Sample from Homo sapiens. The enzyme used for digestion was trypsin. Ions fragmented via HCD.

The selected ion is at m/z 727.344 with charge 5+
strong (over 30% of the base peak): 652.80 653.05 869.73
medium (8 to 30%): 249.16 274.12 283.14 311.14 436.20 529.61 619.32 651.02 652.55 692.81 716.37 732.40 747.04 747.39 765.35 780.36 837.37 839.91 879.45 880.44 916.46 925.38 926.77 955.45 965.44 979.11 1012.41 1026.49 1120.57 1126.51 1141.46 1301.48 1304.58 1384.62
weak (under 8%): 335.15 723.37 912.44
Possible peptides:
1. YFLC[+57.0215]LASGIPC[+57.0215]VSHVWVHDSC[+57.0215]HANQLQNYR selected as M+1 - 0.25
2. YFLC[+57.0215]LASGIPC[+57.0215]VSHVWVHDSC[+57.0215]HAN[+0.9840]QLQNYR - 0.10
3. YFLC[+57.0215]LASGIPC[+57.0215]VSHVWVHDSC[+57.0215]HANQLQ[+0.9840]NYR - 0.10
4. YFLC[+57.0215]LASGIPC[+57.0215]VSHVWVHDSC[+57.0215]HANQ[+0.9840]LQNYR - 0.10
Interpreted peaks under the best match: 869.73 (y21³⁺), 283.14 (a2), 311.14 (b2), 1304.58 (b22-H2O²⁺), 955.45 (y24³⁺), 837.37 (y20³⁺), 979.11 (y25³⁺), 912.44 (b8)